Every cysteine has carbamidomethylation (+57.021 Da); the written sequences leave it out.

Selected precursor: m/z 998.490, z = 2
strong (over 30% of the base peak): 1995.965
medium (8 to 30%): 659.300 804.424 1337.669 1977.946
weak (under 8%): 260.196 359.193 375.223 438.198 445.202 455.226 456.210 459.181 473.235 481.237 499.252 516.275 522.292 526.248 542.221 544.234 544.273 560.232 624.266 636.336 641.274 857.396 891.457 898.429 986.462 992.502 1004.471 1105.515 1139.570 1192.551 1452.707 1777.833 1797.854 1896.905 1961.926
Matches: {"VTGTNADPTFTSPANFDIK": 0.99}
Modified residues: none | Monoisotopic mass: 1994.9585 Da | Share of listed intensity explained: 82% | Cleavages seen: 14 of 18 | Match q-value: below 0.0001 | Protein: TonB-dependent receptor (CCNA_03249, A0A0H3CBW4) | Protein positions: 277-295 | Taxon: Caulobacter vibrioides
Peak labels: 260.20: y2; 359.19: b4; 375.22: y3; 455.23: b5-18; 456.21: b5-17; 473.24: b5; 516.28: a6; 522.29: y4; 544.27: b6; 636.34: y5; 659.30: b7; 804.42: y7; 857.40: b9; 891.46: y8; 898.43: y17(2+); 986.46: b10-18; 992.50: y9; 1004.47: b10; 1105.52: b11; 1139.57: y10; 1192.55: b12; 1337.67: y12; 1452.71: y13; 1777.83: y17-18; 1896.91: y18; 1995.97: parent

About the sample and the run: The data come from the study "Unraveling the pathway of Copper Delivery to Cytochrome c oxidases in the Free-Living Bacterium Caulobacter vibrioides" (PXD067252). Organism(s): Caulobacter vibrioides NA1000. The sample: strain: NA1000; material: whole cells. For digestion, trypsin was used. Spectra from timsTOF Pro.